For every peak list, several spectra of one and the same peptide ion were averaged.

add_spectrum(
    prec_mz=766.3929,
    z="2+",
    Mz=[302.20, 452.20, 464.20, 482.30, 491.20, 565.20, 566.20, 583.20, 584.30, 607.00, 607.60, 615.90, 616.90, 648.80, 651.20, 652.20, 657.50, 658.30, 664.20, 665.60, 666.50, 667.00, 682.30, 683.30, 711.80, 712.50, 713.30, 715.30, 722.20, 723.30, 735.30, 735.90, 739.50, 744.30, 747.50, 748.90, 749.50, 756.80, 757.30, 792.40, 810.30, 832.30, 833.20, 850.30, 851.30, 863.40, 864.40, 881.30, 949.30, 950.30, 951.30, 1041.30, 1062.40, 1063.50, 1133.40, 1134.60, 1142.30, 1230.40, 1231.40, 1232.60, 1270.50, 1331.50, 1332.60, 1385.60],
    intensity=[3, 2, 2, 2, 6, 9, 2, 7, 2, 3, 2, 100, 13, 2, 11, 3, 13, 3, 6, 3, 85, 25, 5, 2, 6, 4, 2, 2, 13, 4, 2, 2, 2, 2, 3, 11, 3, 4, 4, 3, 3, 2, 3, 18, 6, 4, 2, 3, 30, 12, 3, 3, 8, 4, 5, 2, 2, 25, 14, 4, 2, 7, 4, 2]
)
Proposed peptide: TVTPAIVQAC(cam)TQDK
Assignment confidence: confident, 99%
PTMs: carbamidomethylation on C10
Theoretical neutral mass: 1530.7712 Da
Residues whose order the peaks leave open: T1-V2, T11-Q12
Fragment matches:
491.20 → y4+
651.20 → y5+
722.20 → y6+
850.30 → y7+
949.30 → y8+
1062.40 → y9+
1133.40 → y10+
1230.40 → y11+
615.90 → y11++
1331.50 → y12+
666.50 → y12++
302.20 → b3+
583.20 → b6+
682.30 → b7+
810.30 → b8+
881.30 → b9+
1041.30 → b10+
1270.50 → b12+
1385.60 → b13+
832.30 → y7-H2O+
833.20 → y7-NH3+
657.50 → y12-H2O++
452.20 → b5-H2O+
565.20 → b6-H2O+
664.20 → b7-H2O+
792.40 → b8-H2O+
863.40 → b9-H2O+
757.30 → parent-H2O++
584.30 → b6+ M+1
652.20 → y5+ M+1
683.30 → b7+ M+1
723.30 → y6+ M+1
851.30 → y7+ M+1
950.30 → y8+ M+1
1063.50 → y9+ M+1
1134.60 → y10+ M+1
1231.40 → y11+ M+1
1332.60 → y12+ M+1

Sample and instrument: Taxonomy: Escherichia coli. Ions fragmented via CID. The fragment scans are low resolution (about ±0.5 m/z).